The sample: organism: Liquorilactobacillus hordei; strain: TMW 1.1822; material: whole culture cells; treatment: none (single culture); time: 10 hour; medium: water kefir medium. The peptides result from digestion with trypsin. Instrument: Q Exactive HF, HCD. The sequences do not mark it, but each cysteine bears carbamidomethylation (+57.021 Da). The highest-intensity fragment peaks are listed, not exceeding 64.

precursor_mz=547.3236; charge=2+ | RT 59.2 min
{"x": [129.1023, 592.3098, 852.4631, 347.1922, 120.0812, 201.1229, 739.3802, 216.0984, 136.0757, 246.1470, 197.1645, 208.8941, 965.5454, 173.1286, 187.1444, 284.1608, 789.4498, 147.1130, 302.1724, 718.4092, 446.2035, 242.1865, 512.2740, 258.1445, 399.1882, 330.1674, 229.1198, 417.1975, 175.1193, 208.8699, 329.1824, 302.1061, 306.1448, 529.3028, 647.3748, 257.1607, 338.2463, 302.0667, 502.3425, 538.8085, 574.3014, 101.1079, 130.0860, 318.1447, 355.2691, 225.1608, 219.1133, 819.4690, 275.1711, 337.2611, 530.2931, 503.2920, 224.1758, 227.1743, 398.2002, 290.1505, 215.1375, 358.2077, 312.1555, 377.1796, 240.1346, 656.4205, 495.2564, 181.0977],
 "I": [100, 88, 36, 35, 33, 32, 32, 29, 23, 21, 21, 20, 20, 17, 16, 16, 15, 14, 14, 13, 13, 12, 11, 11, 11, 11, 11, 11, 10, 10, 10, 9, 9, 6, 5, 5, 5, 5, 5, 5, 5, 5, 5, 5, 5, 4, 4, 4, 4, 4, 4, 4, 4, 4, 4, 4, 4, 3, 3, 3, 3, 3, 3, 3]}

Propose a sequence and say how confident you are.
KLLFPGYQK - very strong

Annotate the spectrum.
- a1, 101.1079
- imm F, 120.0812
- y1-H2O, 129.1023
- y1-NH3, 130.0860
- imm Y, 136.0757
- y1, 147.1130
- b2-H2O, 224.1758
- b2-NH3, 225.1608
- b2, 242.1865
- y2-H2O, 257.1607
- y2-NH3, 258.1445
- y2, 275.1711
- internal PGY, 318.1447
- b3-H2O, 337.2611
- b3-NH3, 338.2463
- b3, 355.2691
- internal PGYQ, 446.2035
- y4, 495.2564
- b4, 502.3425
- precursor-NH3(2+), 538.8085
- y5, 592.3098
- b6, 656.4205
- y6, 739.3802
- b7, 819.4690
- y7, 852.4631
- y8, 965.5454

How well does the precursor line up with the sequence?
Computed m/z 547.3239, giving -0.5 ppm error.

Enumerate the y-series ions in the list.
y1, y2, y4, y5, y6, y7 and y8.